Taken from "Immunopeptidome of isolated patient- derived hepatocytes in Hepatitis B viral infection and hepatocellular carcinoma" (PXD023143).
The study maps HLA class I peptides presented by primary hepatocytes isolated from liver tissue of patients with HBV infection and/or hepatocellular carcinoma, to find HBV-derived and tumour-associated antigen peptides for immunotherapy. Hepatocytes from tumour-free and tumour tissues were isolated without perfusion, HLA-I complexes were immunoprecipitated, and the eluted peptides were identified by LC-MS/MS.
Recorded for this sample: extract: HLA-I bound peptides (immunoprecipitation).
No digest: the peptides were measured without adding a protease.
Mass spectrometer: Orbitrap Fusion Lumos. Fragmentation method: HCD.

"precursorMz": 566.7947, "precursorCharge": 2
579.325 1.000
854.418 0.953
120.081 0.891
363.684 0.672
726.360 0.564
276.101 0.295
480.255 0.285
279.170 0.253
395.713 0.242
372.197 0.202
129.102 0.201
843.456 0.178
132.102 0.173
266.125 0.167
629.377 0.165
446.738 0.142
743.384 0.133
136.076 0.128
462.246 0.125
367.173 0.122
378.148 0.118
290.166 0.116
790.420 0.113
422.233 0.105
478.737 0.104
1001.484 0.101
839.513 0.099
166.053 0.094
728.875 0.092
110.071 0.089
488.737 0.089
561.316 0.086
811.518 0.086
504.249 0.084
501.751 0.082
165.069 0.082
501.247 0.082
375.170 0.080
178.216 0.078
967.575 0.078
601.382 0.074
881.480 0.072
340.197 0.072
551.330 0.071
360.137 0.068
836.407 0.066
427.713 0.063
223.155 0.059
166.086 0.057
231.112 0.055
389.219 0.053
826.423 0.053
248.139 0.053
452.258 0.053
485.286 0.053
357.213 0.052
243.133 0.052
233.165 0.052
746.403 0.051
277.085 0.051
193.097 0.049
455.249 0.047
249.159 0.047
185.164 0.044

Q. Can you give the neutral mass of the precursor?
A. With 1.00728 as the proton mass, (m/z − 1.00728) × 2 = 1131.575 Da.

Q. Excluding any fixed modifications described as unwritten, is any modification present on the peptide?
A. Yes; oxidation on M6.

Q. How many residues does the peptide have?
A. A total of 9 residues.

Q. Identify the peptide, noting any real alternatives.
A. HQTIVM[+15.9949]QFI
Estimated confidence: near certain, 99%
Next best: none in contention

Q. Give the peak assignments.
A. y1 = 132.102 | y2 = 279.170 | b2 = 266.125 | b3 = 367.173 | b4 = 480.255 | b5 = 579.325 | b5^2 = 290.166 | b6 = 726.360 | b6^2 = 363.684 | b7 = 854.418 | b7^2 = 427.713 | b8 = 1001.484 | b8^2 = 501.247 | y3-H2O = 389.219 | b4-H2O = 462.246 | b5-H2O = 561.316 | b7-CH4SO = 790.420 | b7-H2O = 836.407 | a4 = 452.258 | a5 = 551.330 | a7 = 826.423 | M[+15.9949]Q internal = 276.101 | VM[+15.9949]Q internal = 375.170 | imm. H = 110.071 | imm. F = 120.081 | b8^2 13C = 501.751

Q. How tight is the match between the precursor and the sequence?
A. Error +0.2 ppm vs. calculated m/z 566.7946.

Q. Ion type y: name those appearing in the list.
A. y1 and y2.

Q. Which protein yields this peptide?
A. Hsp90 co-chaperone Cdc37 (CDC37, Q16543), residues 211 to 219.